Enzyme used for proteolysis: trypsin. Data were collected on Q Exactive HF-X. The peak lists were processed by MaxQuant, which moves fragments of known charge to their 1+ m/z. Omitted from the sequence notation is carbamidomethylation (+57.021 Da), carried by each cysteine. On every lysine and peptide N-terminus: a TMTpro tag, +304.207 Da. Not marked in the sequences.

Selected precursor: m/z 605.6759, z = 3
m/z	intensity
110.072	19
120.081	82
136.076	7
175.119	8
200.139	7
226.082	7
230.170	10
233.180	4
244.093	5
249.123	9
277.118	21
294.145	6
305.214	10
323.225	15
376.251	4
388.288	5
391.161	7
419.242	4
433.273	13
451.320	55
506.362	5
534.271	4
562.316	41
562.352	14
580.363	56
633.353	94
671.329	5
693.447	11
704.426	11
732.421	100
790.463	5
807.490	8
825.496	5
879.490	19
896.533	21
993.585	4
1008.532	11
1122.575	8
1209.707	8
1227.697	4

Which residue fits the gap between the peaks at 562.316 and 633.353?
They sit 71.037 apart, and that matches alanine (A) (residue mass 71.037).

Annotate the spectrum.
732.42: b4; 633.35: b3; 120.08: F immonium; 580.36: y2; 451.32: y1; 562.32: b2; 277.12: FE internal; 879.49: b5; 562.35: y2-H2O; 433.27: b1; 693.45: y3; 1008.53: b6; 704.43: a4; 305.21: cleaved tag; 249.12: FE-CO internal; 1122.58: b7; 807.49: y4; 391.16: FEN internal; 226.08: EN-H2O internal; 244.09: EN internal; 790.46: y4-NH3

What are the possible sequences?
QEAVFENLEK 0.99

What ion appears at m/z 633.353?
mz=633.353; ion=b3; description=the first 3 residues (QEA), charge 1+